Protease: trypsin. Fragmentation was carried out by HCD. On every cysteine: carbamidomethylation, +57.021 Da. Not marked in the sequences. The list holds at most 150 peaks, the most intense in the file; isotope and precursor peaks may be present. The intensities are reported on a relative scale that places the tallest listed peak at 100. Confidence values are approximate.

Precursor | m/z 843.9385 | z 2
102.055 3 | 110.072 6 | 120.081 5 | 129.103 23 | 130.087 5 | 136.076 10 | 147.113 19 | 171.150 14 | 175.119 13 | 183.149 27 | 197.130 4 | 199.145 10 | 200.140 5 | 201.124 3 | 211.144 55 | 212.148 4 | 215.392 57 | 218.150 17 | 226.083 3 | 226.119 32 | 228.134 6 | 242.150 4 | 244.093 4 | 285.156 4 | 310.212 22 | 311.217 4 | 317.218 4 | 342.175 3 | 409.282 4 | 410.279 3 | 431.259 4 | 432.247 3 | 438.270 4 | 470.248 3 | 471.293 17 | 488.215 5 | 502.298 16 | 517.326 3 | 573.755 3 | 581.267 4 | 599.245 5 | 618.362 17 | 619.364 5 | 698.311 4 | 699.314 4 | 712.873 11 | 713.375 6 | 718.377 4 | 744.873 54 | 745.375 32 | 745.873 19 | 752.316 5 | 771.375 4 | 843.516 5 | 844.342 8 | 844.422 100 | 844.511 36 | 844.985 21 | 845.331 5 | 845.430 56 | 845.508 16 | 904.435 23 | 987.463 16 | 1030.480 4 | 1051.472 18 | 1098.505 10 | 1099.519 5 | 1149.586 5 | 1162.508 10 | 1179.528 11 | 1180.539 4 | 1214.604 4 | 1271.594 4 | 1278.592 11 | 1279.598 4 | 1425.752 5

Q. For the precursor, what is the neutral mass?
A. Neutral mass: 1685.862 Da; formula: (m/z − 1.00728) × 2.

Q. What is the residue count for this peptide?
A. It contains 16 residues.

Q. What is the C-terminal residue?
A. It is lysine (K).

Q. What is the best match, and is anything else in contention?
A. {"VVPLVQM[+15.9949]GETDANVAK": "99%"}

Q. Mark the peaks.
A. 102.055 (imm E) | 129.103 (y(1)-H2O) | 130.087 (y(1)-NH3) | 147.113 (y(1)) | 171.150 (a(2)) | 199.145 (b(2)) | 200.140 (y(2)-H2O) | 201.124 (y(2)-NH3) | 218.150 (y(2)) | 285.156 (int. ANV) | 310.212 (int. VPL) | 311.217 (int. VPL 13C) | 317.218 (y(3)) | 409.282 (b(4)) | 431.259 (y(4)) | 438.270 (int. PLVQ) | 502.298 (y(5)) | 581.267 (y(11)-H2O++) | 712.873 (y(14)-CH4SO++) | 713.375 (y(14)-CH4SO++ 13C) | 718.377 (y(7)) | 744.873 (y(14)++) | 745.375 (y(14)++ 13C) | 745.873 (y(14)++ 13C2) | 904.435 (y(9)) | 1051.472 (y(10)) | 1162.508 (y(11)-NH3) | 1179.528 (y(11)) | 1180.539 (y(11) 13C) | 1214.604 (y(12)-CH4SO) | 1278.592 (y(12)) | 1279.598 (y(12) 13C)

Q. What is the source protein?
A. Corrinoid adenosyltransferase MMAB (MMAB, Q96EY8, Homo sapiens), residues 196 to 211.

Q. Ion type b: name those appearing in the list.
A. b2 and b4.

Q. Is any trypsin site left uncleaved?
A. No, none.

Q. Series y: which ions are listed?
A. y1, y2, y3, y4, y5, y7, y9, y10, y11, y12 and y14.